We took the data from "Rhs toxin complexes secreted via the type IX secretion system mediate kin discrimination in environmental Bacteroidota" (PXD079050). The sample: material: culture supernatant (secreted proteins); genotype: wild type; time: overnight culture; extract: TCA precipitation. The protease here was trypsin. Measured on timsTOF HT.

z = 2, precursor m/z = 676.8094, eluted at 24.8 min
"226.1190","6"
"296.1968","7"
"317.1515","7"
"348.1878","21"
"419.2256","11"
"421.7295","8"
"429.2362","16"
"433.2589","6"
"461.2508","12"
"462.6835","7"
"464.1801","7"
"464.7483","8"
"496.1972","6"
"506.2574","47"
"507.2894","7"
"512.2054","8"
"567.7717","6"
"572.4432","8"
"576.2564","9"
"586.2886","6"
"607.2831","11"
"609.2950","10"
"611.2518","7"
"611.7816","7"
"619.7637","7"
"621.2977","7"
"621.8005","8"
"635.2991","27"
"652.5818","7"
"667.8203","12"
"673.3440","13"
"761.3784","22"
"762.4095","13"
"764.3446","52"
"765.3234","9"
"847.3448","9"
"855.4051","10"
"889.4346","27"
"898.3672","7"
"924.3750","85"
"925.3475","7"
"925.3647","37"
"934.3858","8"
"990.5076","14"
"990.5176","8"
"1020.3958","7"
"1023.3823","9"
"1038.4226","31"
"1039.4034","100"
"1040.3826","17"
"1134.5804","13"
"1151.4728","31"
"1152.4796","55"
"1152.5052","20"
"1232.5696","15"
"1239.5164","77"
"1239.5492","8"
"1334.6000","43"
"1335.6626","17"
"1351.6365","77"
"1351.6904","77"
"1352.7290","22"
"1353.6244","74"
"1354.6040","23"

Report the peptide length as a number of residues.
Residue count: 12.

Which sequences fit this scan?
ISLN[Deamidated]C[Carbamidomethyl]EESASNK (confidence 0.99)

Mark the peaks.
296.1968	b3-H2O
348.1878	y3
419.2256	y4
429.2362	b4
462.6835	y8++
506.2574	y5
611.2518	y11-H2O++
635.2991	y6
764.3446	y7
847.3448	b7
924.3750	y8
934.3858	b8
1039.4034	y9
1152.4796	y10
1239.5164	y11

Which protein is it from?
Uncharacterized protein (D1631_15785, A0A3M7TIB7), residues 84 to 95 (shared; other genes: 1).

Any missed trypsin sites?
None were missed.

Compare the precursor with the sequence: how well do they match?
With a calculated m/z of 676.8036, the error comes to +8.6 ppm.

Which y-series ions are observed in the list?
y3, y4, y5, y6, y7, y8, y9, y10 and y11.